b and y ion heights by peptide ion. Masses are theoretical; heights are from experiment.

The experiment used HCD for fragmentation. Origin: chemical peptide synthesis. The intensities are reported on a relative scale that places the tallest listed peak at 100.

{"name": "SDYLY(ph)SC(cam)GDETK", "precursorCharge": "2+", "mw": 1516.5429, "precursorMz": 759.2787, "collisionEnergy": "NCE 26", "ms2": [[147.113, 4, "y1+"], [203.066, 8, "b2+"], [248.160, 7, "y2+"], [366.130, 53, "b3+"], [377.203, 2, "y3+"], [479.214, 15, "b4+"], [492.230, 4, "y4+"], [520.176, 7, "y8++"], [549.251, 10, "y5+"], [576.718, 25, "y9++"], [658.249, 75, "y10++"], [709.282, 15, "y6+"], [722.243, 13, "b5+"], [796.314, 57, "y7+"], [809.275, 2, "b6+"], [1039.344, 100, "y8+"], [1152.428, 39, "y9+"], [1315.491, 7, "y10+"]]}

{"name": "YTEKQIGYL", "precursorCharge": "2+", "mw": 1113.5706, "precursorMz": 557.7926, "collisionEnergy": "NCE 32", "ms2": [[132.102, 100, "y1+"], [265.118, 38, "b2+"], [295.165, 65, "y2+"], [325.661, 1, "b5++"], [352.187, 7, "y3+"], [394.161, 8, "b3+"], [410.714, 6, "b7++"], [465.271, 4, "y4+"], [522.256, 18, "b4+"], [593.329, 8, "y5+"], [650.314, 48, "b5+"], [721.424, 23, "y6+"], [763.398, 25, "b6+"], [820.420, 99, "b7+"], [850.467, 36, "y7+"], [951.515, 25, "y8+"], [983.483, 22, "b8+"]]}

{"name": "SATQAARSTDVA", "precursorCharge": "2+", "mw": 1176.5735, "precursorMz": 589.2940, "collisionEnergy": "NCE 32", "ms2": [[159.076, 36, "b2+"], [189.123, 23, "y2+"], [260.124, 13, "b3+"], [388.183, 5, "b4+"], [459.220, 6, "b5+"], [495.236, 9, "b10++"], [648.331, 14, "y6+"], [686.358, 11, "b7+"], [719.368, 45, "y7+"], [790.405, 77, "y8+"], [874.438, 7, "b9+"], [918.464, 29, "y9+"], [989.465, 100, "b10+"], [1019.512, 19, "y10+"]]}

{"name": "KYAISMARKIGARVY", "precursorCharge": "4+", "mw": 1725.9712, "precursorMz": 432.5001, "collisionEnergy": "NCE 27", "ms2": [[182.081, 16, "y1+"], [282.163, 1, "b5++"], [283.158, 2, "y5++"], [292.166, 4, "b2+"], [339.700, 5, "y6++"], [345.214, 2, "y9+++"], [363.203, 19, "b3+"], [388.230, 3, "b10+++"], [388.894, 10, "y10+++"], [417.905, 31, "y11+++"], [437.251, 3, "y3+"], [455.599, 17, "y12+++"], [461.252, 2, "b8++"], [476.287, 13, "b4+"], [479.278, 33, "y13+++"], [481.798, 5, "y8++"], [482.950, 3, "b13+++"], [508.288, 4, "y4+"], [517.317, 50, "y9++"], [525.300, 8, "b9++"], [533.633, 55, "y14+++"], [563.319, 5, "b5+"], [565.309, 26, "y5+"], [582.837, 40, "y10++"], [626.353, 100, "y11++"], [678.393, 3, "y6+"], [682.895, 39, "y12++"], [718.414, 20, "y13++"], [921.497, 1, "b8+"]]}

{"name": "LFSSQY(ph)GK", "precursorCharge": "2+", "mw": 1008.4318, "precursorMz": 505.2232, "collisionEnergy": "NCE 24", "ms2": [[147.113, 1, "y1+"], [204.134, 1, "y2+"], [261.160, 25, "b2+"], [348.192, 4, "b3+"], [375.147, 2, "y6++"], [447.164, 4, "y3+"], [448.681, 9, "y7++"], [575.223, 3, "y4+"], [662.255, 13, "y5+"], [749.287, 100, "y6+"], [896.355, 18, "y7+"]]}

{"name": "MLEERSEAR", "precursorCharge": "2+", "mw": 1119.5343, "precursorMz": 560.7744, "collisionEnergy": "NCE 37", "ms2": [[175.119, 40, "y1+"], [245.132, 21, "b2+"], [246.156, 100, "y2+"], [309.670, 27, "y5++"], [374.191, 61, "y6++"], [375.199, 4, "y3+"], [438.712, 6, "y7++"], [462.231, 18, "y4+"], [495.254, 9, "y8++"], [503.217, 2, "b4+"], [618.332, 1, "y5+"], [659.318, 8, "b5+"], [746.350, 4, "b6+"], [747.374, 2, "y6+"], [875.393, 54, "b7+"], [946.430, 11, "b8+"], [989.501, 2, "y8+"]]}

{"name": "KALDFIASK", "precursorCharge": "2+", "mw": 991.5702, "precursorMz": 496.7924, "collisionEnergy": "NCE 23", "ms2": [[147.113, 10, "y1+"], [200.139, 7, "b2+"], [234.145, 18, "y2+"], [305.182, 11, "y3+"], [313.223, 7, "b3+"], [418.266, 5, "y4+"], [428.250, 10, "b4+"], [565.334, 20, "y5+"], [575.319, 3, "b5+"], [680.361, 20, "y6+"], [688.403, 10, "b6+"], [759.440, 18, "b7+"], [793.445, 56, "y7+"], [846.472, 13, "b8+"], [864.483, 100, "y8+"]]}

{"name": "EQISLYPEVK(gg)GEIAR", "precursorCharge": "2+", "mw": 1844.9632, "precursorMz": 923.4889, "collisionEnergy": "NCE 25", "ms2": [[175.119, 2, "y1+"], [258.108, 15, "b2+"], [371.193, 7, "b3+"], [545.304, 6, "y5+"], [556.807, 6, "y9++"], [571.309, 5, "b5+"], [638.338, 4, "y10++"], [734.372, 12, "b6+"], [738.396, 4, "y12++"], [787.442, 5, "y6+"], [794.938, 5, "y13++"], [1112.606, 100, "y9+"], [1275.669, 36, "y10+"], [1388.753, 8, "y11+"], [1475.785, 15, "y12+"], [1588.869, 3, "y13+"]]}

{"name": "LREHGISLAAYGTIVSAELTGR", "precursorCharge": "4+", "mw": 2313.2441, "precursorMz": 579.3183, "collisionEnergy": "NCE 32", "ms2": [[175.119, 7, "y1+"], [232.140, 10, "y2+"], [333.188, 16, "y3+"], [353.703, 4, "b6++"], [367.196, 3, "y7++"], [397.219, 9, "b7++"], [446.272, 25, "y4+"], [453.761, 13, "b8++"], [457.246, 4, "b13+++"], [489.280, 48, "b9++"], [524.799, 69, "b10++"], [536.294, 3, "b4+"], [575.315, 39, "y5+"], [593.315, 5, "b5+"], [606.330, 27, "b11++"], [634.841, 30, "b12++"], [646.352, 40, "y6+"], [685.365, 43, "b13++"], [706.399, 7, "b6+"], [733.384, 100, "y7+"], [734.394, 21, "y21+++"], [741.907, 6, "b14++"], [793.432, 3, "b7+"], [832.452, 50, "y8+"], [906.516, 5, "b8+"], [934.997, 3, "b18++"], [945.536, 6, "y9+"], [977.553, 5, "b9+"], [1048.590, 15, "b10+"], [1369.722, 3, "b13+"]]}

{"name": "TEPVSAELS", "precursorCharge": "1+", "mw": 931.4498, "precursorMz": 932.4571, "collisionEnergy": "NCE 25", "ms2": [[219.134, 2, "y2+"], [231.098, 7, "b2+"], [328.150, 9, "b3+"], [348.177, 1, "y3+"], [427.219, 15, "b4+"], [506.246, 9, "y5+"], [514.251, 10, "b5+"], [585.288, 21, "b6+"], [702.367, 100, "y7+"], [714.330, 54, "b7+"], [827.415, 40, "b8+"]]}

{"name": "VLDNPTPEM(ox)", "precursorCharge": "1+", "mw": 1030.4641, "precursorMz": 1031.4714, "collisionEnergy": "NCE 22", "ms2": [[392.149, 100, "y3+"], [442.230, 11, "b4+"], [493.196, 2, "y4+"], [539.282, 5, "b5+"], [590.249, 78, "y5+"], [640.330, 93, "b6+"], [704.292, 15, "y6+"], [737.383, 1, "b7+"], [819.319, 7, "y7+"], [866.425, 17, "b8+"], [932.403, 1, "y8+"]]}